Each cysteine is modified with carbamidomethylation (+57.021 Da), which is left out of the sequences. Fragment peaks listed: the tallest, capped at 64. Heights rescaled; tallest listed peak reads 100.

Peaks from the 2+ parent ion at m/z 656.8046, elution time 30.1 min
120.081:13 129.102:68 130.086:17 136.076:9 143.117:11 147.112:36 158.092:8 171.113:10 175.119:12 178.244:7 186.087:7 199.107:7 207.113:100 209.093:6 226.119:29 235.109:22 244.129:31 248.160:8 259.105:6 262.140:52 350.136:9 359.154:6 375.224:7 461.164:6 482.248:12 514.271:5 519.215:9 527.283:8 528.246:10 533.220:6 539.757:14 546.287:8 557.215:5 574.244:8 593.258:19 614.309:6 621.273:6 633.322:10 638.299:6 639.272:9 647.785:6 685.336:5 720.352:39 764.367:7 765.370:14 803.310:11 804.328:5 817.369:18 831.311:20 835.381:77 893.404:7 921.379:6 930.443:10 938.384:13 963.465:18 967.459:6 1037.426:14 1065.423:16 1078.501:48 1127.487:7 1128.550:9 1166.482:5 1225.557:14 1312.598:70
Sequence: SFDKDSSGNIDK
Assignment confidence: secure
Modifications: none | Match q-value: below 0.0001 | Order taken from the database: G8-N9
Fragment ions: imm F at 120.081, y1-H2O at 129.102, y1-NH3 at 130.086, y1 at 147.112, a2 at 207.113, b2 at 235.109, y2-H2O at 244.129, internal SGN at 259.105, y2 at 262.140, b3 at 350.136, internal DKD at 359.154, y3 at 375.224, y9 2+ at 482.248, y10 2+ at 539.757, y5 at 546.287, b5 at 593.258, y6 at 633.322, y7 at 720.352, y8-H2O at 817.369, y8 at 835.381, b9 at 938.384, y9 at 963.465, y10 at 1078.501, b11 at 1166.482, y11 at 1225.557, precursor at 1312.598

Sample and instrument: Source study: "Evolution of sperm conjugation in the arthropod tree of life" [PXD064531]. Sample conditions: organism: Cuerna striata; material: spermatostyles (pooled from several males); extract: SDS-PAGE gel slice, in-gel tryptic digest; fraction: gel slice 4. Enzyme: trypsin. These spectra were measured on Orbitrap Fusion Lumos.